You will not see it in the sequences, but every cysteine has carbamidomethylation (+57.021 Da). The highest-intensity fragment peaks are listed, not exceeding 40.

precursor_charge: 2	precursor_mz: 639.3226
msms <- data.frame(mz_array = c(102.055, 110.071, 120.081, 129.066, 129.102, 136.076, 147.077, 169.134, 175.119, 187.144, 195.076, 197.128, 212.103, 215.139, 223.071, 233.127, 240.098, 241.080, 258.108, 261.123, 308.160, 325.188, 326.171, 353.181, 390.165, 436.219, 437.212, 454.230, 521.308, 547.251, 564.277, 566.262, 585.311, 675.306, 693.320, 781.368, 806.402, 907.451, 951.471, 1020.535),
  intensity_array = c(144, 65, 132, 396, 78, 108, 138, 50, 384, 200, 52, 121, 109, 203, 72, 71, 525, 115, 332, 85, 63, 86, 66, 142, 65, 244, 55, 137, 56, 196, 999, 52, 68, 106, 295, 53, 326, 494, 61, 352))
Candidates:
* EQLTLEPYER [confident]
Elemental formula: C56H88N14O20
Calculated monoisotopic mass: 1276.6299 Da
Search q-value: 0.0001
Protein's organism: Neurospora crassa
Residues the ladder does not order: E1-Q2, P7-E9
Fragment matches: a1+ 102.055; immonium Y 136.076; y1+ 175.119; int. LT-CO 187.144; int. LT-H2O 197.128; int. LT 215.139; int. PY-CO 233.127; b2-H2O+ 240.098; b2-NH3+ 241.080; b2+ 258.108; int. PY 261.123; b3-H2O+ 353.181; int. EPY 390.165; y7++ 454.230; y4-NH3+ 547.251; y4+ 564.277; y5-H2O+ 675.306; y5+ 693.320; y6+ 806.402; y7+ 907.451; y8+ 1020.535

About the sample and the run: The biological material was derived from Neurospora crassa. Experimental condition: strain: FGSC 2489; genotype: wild type; medium: Vogel's salts, pre-grown on 2% sucrose; treatment: glucomannodextrins; dose: 2 mM; time: 2 minute. Peptides were generated by digestion with trypsin. These spectra were measured on Q Exactive.